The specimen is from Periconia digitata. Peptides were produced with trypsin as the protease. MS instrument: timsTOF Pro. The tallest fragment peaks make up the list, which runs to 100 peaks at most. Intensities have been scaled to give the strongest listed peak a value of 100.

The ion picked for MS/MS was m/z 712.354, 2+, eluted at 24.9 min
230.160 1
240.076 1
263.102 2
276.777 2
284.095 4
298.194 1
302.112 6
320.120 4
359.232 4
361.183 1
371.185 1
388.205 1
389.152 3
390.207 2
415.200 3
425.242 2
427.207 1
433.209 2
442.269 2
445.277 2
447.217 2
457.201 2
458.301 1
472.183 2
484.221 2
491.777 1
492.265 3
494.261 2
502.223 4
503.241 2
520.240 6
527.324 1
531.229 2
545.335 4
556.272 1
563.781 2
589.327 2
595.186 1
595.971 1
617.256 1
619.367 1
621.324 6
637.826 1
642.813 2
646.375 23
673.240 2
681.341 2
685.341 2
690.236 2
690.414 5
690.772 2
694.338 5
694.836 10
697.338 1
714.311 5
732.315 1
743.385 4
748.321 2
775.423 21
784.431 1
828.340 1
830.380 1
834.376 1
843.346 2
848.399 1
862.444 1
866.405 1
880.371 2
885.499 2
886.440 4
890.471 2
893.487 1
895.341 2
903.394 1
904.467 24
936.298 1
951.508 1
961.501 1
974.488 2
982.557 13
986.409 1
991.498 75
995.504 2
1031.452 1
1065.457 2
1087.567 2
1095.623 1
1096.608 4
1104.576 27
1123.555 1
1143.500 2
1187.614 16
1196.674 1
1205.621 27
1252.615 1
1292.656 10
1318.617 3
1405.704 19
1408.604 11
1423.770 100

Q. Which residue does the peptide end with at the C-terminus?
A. R (arginine).

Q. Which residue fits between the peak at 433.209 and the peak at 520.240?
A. It works out to 87.031, which fits serine (S) (residue mass 87.032).

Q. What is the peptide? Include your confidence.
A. MSTLSEETSVIAR (prob. 0.99)

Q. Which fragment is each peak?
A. 302.112 -> b3-H2O+, 320.120 -> b3+, 359.232 -> y3+, 415.200 -> b4-H2O+, 433.209 -> b4+, 458.301 -> y4+, 502.223 -> b5-H2O+, 520.240 -> b5+, 527.324 -> y5-H2O+, 545.335 -> y5+, 637.826 -> y12-H2O++, 646.375 -> y6+, 775.423 -> y7+, 886.440 -> y8-H2O+, 904.467 -> y8+, 974.488 -> y9-NH3+, 991.498 -> y9+, 1065.457 -> b10+, 1087.567 -> y10-NH3+, 1104.576 -> y10+, 1187.614 -> y11-H2O+, 1205.621 -> y11+, 1292.656 -> y12+

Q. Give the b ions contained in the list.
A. b3, b4, b5 and b10.